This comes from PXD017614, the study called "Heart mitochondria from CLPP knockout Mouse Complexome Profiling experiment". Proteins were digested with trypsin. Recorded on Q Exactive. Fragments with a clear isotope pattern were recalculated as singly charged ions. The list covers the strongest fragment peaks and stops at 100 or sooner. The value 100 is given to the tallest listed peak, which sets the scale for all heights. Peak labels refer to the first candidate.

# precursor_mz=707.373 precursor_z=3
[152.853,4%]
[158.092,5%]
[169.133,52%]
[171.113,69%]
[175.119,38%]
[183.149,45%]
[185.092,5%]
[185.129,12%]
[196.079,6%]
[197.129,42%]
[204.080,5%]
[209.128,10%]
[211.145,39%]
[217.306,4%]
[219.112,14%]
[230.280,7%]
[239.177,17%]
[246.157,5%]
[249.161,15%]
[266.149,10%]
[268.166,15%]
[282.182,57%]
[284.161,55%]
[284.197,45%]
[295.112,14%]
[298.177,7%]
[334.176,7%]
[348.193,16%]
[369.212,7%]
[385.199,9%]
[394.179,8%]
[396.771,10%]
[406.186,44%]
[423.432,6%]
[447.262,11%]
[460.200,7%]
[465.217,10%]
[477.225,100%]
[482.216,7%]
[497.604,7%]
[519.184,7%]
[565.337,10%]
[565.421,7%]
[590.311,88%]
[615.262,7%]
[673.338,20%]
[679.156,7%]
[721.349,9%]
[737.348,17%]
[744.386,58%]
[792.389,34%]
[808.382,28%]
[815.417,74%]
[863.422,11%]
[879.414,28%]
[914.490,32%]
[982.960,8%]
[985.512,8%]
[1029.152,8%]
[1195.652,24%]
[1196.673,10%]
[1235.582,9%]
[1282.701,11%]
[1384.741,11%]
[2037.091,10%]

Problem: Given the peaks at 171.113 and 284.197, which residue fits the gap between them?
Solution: With a residue mass of 113.084, leucine or isoleucine (L/I) matches the gap of 113.084.

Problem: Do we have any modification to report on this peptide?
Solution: The answer is yes: oxidation on M15 and carbamidomethylation on C18.

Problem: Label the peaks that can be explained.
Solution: 477.225 -> y4 | 590.311 -> y5 | 815.417 -> y8-64 | 171.113 -> b2 | 744.386 -> y7-64 | 282.182 -> internal PLA | 284.161 -> internal PVS | 284.197 -> b3 | 406.186 -> y3 | 175.119 -> y1 | 914.490 -> y9-64 | 879.414 -> y8 | 808.382 -> y7 | 737.348 -> y6 | 348.193 -> internal AIY | 1282.701 -> y13-64 | 447.262 -> b4 | 565.337 -> internal PVSPLA | 266.149 -> internal PVS-18 | 369.212 -> internal SPLA | 460.200 -> y4-17 | 298.177 -> internal SPL | 246.157 -> y2 | 158.092 -> y1-17

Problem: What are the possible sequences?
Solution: VAIYMPVSPLAVAAM[Oxidation]LAC[Carbamidomethyl]AR - probable, 90%; VAIYM[Oxidation]PVSPLAVAAMLAC[Carbamidomethyl]AR - outside chance, 10%

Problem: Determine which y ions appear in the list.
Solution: y1, y2, y3, y4, y5, y6, y7 and y8.

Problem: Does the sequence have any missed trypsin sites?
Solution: Count: 0.

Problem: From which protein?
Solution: Acetyl-coenzyme A synthetase 2-like, mitochondrial (Acss1, Q99NB1), residues 161 to 180.

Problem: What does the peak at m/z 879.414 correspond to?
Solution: The identity of the m/z 879.414 peak is y8: the last 8 residues (AAMLACAR), charge 1+.